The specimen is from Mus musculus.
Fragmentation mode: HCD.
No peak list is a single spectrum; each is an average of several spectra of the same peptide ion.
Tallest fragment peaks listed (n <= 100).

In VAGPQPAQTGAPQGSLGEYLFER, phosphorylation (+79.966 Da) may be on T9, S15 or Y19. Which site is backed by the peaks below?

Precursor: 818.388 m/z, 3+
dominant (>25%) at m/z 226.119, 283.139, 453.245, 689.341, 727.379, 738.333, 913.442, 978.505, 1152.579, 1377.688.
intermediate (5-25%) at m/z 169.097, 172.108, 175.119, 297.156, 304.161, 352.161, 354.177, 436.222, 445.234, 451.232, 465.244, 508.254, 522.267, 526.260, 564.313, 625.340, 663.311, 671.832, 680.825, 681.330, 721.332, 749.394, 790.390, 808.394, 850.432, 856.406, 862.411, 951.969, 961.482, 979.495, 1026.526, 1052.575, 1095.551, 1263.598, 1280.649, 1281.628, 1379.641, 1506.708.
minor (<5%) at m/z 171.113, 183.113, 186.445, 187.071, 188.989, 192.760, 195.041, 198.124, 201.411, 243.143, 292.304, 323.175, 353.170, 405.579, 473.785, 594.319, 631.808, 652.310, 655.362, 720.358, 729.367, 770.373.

With the modification on S15 there is a fit to y5 at 727.379, y7 at 913.442 and y8 at 1026.526; with it on Y19 there is not. Evidence: y12^2 at 738.333 and b11 at 978.505. Fits S15. Does not fit T9. Modified at S15: VAGPQPAQTGAPQGS[Phospho]LGEYLFER.

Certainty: 99%
Peak assignments: 913.442 is y7, 1152.579 is y10-H3PO4, 226.119 is y3^2, 689.341 is y12-H3PO4^2, 978.505 is b11, 1377.688 is y12-H3PO4, 738.333 is y12^2, 727.379 is y5, 283.139 is GPQ internal, 453.245 is b5, 979.495 is b11 13C, 961.482 is b11-NH3, 451.232 is y3, 564.313 is y4, 175.119 is y1, 1095.551 is y9-H3PO4, 1026.526 is y8, 297.156 is QPA internal, 526.260 is PAQTGA internal, 522.267 is PQPAQ internal, 354.177 is AGPQ internal, 749.394 is b8, 304.161 is y2, 436.222 is b5-NH3, 169.097 is PA internal, 951.969 is y18-H3PO4^2, 171.113 is b2, 323.175 is PQP internal, 187.071 is GE internal